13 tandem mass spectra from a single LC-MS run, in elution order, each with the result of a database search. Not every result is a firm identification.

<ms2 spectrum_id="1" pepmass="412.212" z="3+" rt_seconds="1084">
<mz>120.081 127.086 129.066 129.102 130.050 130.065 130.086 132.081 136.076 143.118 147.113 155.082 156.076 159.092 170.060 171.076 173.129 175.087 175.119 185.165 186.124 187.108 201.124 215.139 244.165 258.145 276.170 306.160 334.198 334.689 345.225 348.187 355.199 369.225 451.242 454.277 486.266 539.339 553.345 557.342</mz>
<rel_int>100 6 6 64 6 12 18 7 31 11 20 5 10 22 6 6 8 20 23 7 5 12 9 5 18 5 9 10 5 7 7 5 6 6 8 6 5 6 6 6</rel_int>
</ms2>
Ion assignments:
147.113 y1
244.165 y2
557.342 y5
451.242 y8(2+)
129.102 y1-H2O
130.086 y1-NH3
355.199 y3-NH3
334.689 y6-NH3(2+)
306.160 a2
186.124 int GK
120.081 immonium F
159.092 immonium W
Sequence: FWTDQGKQPK (70%)

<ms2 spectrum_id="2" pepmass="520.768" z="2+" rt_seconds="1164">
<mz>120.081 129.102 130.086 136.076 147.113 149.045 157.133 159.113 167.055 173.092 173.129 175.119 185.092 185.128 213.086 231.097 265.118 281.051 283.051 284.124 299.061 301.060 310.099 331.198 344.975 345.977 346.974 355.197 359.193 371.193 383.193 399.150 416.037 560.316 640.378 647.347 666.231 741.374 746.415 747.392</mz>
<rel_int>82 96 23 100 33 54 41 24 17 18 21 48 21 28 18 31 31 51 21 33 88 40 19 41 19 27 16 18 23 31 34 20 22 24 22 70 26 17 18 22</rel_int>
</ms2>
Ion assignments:
231.097 y2
359.193 y3
741.374 y7
371.193 y7(2+)
185.128 b2
213.086 y2-H2O
157.133 a2
Sequence: IADPDAVKPD (60%)

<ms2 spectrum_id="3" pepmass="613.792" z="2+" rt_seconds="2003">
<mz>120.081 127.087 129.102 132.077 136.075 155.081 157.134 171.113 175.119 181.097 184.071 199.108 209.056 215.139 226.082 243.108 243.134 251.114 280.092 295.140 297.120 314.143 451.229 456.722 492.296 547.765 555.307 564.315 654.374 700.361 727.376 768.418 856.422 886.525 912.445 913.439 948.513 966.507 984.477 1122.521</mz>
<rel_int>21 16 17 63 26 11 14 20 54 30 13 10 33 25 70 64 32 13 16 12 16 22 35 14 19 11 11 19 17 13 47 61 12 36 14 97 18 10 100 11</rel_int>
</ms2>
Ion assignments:
175.119 y1
451.229 y3
564.315 y4
727.376 y5
856.422 y6
913.439 y7
984.477 y8
243.108 b2
314.143 b3
547.765 y9-H2O(2+)
226.082 b2-NH3
297.120 b3-NH3
120.081 immonium F
136.075 immonium Y
Sequence: NQAGEYIFER (99%)
Modifications: none
Theoretical neutral mass: 1225.5728 Da
Intensity explained: 52%
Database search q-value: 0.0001
From protein: Methylmalonate-semialdehyde/malonate-semialdehyde dehydrogenase [acylating], mitochondrial (Aldh6a1, Q9EQ20)

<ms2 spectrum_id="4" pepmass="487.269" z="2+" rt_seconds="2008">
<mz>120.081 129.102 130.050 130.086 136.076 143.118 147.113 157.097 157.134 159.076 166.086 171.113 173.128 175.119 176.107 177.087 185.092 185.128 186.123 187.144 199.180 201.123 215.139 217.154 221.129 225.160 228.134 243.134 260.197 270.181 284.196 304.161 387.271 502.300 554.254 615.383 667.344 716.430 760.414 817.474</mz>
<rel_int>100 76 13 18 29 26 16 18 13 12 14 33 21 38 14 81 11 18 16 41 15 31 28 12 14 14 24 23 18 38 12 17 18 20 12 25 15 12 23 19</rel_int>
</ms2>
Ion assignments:
177.087 y2
171.113 b2
159.076 y2-H2O
554.254 b6-NH3
667.344 b7-NH3
143.118 a2
Sequence: LGNTQGIISA (50%)

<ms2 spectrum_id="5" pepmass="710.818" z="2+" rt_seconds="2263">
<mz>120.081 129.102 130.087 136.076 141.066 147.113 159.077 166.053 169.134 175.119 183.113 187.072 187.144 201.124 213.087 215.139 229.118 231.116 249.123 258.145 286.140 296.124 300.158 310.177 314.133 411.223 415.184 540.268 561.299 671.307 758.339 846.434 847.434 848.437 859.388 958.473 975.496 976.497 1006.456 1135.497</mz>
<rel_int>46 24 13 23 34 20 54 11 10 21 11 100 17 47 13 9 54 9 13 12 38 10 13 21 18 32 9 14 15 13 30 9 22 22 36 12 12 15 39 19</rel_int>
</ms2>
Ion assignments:
147.113 y1
310.177 y2
411.223 y3
540.268 y4
671.307 y5
758.339 y6
859.388 y7
1006.456 y8
1135.497 y9
187.072 b2
286.140 b3
415.184 b4
129.102 y1-H2O
130.087 y1-NH3
159.077 a2
258.145 a3
201.124 int EV-CO
229.118 int EV
249.123 int FT
120.081 immonium F
136.076 immonium Y
Sequence: GEVEFTSMETYK (99%)
Modifications: none
Theoretical neutral mass: 1419.6228 Da
Intensity explained: 70%
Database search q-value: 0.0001
From protein: D-beta-hydroxybutyrate dehydrogenase, mitochondrial (Bdh1, Q80XN0)

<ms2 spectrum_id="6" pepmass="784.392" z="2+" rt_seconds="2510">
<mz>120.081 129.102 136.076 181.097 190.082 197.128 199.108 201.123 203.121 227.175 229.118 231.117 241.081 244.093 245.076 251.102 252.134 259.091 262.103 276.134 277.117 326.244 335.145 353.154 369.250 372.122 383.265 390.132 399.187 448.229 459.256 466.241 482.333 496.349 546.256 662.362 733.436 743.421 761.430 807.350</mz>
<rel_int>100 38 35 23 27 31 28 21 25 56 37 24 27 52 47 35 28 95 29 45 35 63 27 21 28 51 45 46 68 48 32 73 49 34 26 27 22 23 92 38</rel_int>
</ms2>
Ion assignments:
262.103 y2
807.350 y7
353.154 b4
466.241 b5
662.362 b7
761.430 b8
244.093 y2-H2O
245.076 y2-NH3
335.145 b4-H2O
448.229 b5-H2O
743.421 b8-H2O
733.436 a8
399.187 int PTAE
546.256 int PTAEF
120.081 immonium F
Sequence: HGGTIPVVPTAEFQD (90%)
Modifications: none
Theoretical neutral mass: 1566.7678 Da
Intensity explained: 42%
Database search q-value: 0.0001
From protein: Glutamate dehydrogenase 1, mitochondrial (Glud1, P26443)

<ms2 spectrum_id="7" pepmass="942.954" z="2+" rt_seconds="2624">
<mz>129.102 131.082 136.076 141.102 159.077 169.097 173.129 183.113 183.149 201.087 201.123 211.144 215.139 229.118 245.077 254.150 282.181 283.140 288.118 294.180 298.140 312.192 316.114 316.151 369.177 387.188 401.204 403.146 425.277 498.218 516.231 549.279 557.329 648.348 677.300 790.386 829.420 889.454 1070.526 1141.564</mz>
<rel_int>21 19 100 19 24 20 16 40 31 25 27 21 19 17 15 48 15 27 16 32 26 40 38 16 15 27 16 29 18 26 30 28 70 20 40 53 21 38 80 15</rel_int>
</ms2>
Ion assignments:
829.420 y7
1070.526 y10
1141.564 y11
201.123 b2
401.204 b4
516.231 b5
183.113 b2-H2O
254.150 b3-H2O
498.218 b5-H2O
173.129 a2
288.118 int SAE
316.114 int AED
403.146 int SAED
549.279 int PNSHI
648.348 int PNSHIV
136.076 immonium Y
Sequence: LSAEDLDAPGSPNSHIVY (90%)
Modifications: none
Theoretical neutral mass: 1883.8901 Da
Intensity explained: 46%
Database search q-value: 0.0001
From protein: Cadherin-16 (Cdh16, O88338)

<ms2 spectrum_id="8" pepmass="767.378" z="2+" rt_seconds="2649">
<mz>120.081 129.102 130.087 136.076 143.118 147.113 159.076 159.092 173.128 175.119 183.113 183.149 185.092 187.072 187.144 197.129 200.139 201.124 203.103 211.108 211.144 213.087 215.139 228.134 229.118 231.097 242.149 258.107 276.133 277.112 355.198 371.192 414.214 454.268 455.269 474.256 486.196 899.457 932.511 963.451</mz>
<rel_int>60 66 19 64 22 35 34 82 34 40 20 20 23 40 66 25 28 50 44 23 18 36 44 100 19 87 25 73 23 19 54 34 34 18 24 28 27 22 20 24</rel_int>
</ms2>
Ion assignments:
175.119 y1
963.451 y8
231.097 b2
899.457 y8-CH4SO
213.087 b2-H2O
203.103 a2
Sequence: TEINLDNAVEM[Oxidation]IR (35%)

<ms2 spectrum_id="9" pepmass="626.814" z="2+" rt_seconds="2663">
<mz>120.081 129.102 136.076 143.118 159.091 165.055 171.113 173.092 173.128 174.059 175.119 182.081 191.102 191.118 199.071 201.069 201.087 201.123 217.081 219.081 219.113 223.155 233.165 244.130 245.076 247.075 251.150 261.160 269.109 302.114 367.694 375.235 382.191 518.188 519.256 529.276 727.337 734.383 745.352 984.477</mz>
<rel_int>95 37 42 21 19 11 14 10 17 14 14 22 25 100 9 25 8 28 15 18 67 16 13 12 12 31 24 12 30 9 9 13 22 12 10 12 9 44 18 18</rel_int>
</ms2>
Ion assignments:
191.102 y2
219.113 b2
173.092 y2-H2O
191.118 a2
518.188 int TDWD
529.276 int WDKV
120.081 immonium F
159.091 immonium W
Sequence: AFVTDWDKVTA (25%)

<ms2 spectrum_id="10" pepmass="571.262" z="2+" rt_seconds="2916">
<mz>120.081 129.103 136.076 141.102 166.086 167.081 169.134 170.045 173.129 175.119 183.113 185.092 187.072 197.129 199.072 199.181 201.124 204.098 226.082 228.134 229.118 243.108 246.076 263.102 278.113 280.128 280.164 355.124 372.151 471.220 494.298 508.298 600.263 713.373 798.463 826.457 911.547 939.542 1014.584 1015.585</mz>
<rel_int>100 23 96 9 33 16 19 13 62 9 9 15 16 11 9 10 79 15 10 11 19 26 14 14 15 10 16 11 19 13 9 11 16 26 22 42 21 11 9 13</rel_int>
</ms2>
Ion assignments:
166.086 y1
280.128 y2
229.118 b2
471.220 b4
600.263 b5
263.102 y2-NH3
201.124 a2
228.134 int IN
243.108 int NQ
278.113 int YN
372.151 int NQE
120.081 immonium F
136.076 immonium Y
Sequence: DINQEVYNF (80%)

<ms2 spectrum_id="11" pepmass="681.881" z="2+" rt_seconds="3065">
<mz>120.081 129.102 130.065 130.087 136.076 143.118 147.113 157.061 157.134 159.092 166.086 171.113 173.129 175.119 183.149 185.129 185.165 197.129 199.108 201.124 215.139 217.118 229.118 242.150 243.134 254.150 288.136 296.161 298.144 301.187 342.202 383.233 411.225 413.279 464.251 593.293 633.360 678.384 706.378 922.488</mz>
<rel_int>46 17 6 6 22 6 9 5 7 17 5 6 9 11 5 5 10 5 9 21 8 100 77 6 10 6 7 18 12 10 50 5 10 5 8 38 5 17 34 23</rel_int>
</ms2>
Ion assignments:
217.118 y2
922.488 y9
229.118 b2
342.202 b3
199.108 y2-H2O
201.124 a2
197.129 int VP
215.139 int EL-CO
243.134 int EL
296.161 int PPT
411.225 int PAEI
464.251 int PPTPA
593.293 int PPTPAE
Sequence: VELVPPTPAEIPT (60%)

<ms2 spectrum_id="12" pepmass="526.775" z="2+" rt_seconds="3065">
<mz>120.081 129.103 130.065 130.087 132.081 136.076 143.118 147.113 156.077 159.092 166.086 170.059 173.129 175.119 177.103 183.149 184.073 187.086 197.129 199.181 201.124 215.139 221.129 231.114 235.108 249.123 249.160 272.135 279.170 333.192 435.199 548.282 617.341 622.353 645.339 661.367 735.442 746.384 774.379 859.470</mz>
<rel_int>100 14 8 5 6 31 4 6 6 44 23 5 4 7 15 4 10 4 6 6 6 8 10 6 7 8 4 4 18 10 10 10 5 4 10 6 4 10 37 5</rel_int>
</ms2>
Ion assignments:
147.113 y1
333.192 y2
548.282 y4
661.367 y5
129.103 y1-H2O
130.087 y1-NH3
187.086 b2-H2O
177.103 a2
173.129 int LS-CO
201.124 int LS
120.081 immonium F
159.092 immonium W
Sequence: GFWLSQWK with an M+1 precursor (35%); or QQQFLEIF (25%)

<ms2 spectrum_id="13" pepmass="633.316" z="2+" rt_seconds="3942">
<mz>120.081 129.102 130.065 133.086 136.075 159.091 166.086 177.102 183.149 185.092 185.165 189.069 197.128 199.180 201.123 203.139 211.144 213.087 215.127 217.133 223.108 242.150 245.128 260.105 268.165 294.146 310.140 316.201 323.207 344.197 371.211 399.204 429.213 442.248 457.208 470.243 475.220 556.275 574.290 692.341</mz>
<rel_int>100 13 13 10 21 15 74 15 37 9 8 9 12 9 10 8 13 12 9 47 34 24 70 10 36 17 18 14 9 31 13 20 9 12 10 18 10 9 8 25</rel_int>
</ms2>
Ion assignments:
166.086 y1
223.108 y2
294.146 y3
692.341 y7
475.220 b4
574.290 b5
213.087 b2-H2O
310.140 b3-H2O
457.208 b4-H2O
556.275 b5-H2O
260.105 int GMA
268.165 int PIG
344.197 int PFV
399.204 int PIGM
470.243 int PIGMA
120.081 immonium F
Sequence: ETPFVPIGMAGF (90%)
Modifications: none
Theoretical neutral mass: 1264.6162 Da
Intensity explained: 51%
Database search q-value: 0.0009
From protein: HIG1 domain family member 1A, mitochondrial (Higd1a, Q9JLR9)

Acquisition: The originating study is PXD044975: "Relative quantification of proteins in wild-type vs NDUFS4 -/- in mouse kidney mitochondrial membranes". The biological material was derived from Mus musculus. The study examines how loss of complex I subunit NDUFS4, in a mouse model of Leigh syndrome, affects complex I structure, assembly and function. This dataset gives label-free relative quantification of proteins in kidney mitochondrial membranes from wild-type and ndufs4 knockout littermates, with repeated injections of one sample per genotype. Conditions of this sample: material: kidney mitochondrial membranes; genotype: Ndufs4 knockout (-/-); health: Leigh syndrome model; time: age 4-5 weeks. The protease used was trypsin. Instrument = Q Exactive HF; fragmentation = HCD.